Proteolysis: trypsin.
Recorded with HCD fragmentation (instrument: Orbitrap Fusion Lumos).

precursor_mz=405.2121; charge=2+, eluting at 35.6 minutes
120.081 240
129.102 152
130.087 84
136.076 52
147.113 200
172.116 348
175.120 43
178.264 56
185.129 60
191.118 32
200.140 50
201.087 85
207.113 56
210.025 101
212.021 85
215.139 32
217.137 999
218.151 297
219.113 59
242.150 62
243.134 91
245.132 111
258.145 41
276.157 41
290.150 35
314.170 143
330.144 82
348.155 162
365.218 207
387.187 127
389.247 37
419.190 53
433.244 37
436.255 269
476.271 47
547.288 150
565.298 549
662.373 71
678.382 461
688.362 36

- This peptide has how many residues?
  Its length is 7 residues.

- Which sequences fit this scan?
  MLEAFAK
Match probability: 90%

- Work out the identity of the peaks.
  a_2 = 217.137, y_5 = 565.298, y_6 = 678.382, y_2 = 218.151, y_4 = 436.255, imm. F = 120.081, y_3 = 365.218, y_1 = 147.113, int(EAF) = 348.155, y_1-H2O = 129.102, y_5-H2O = 547.288, int(LEA) = 314.170, b_2 = 245.132, int(LE) = 243.134, int(EA) = 201.087, y_1-NH3 = 130.087, int(EAF-H2O) = 330.144, int(AF) = 219.113, int(EAFA) = 419.190, y_2-H2O = 200.140, int(AFA) = 290.150, int(LE-CO) = 215.139, int(AF-CO) = 191.118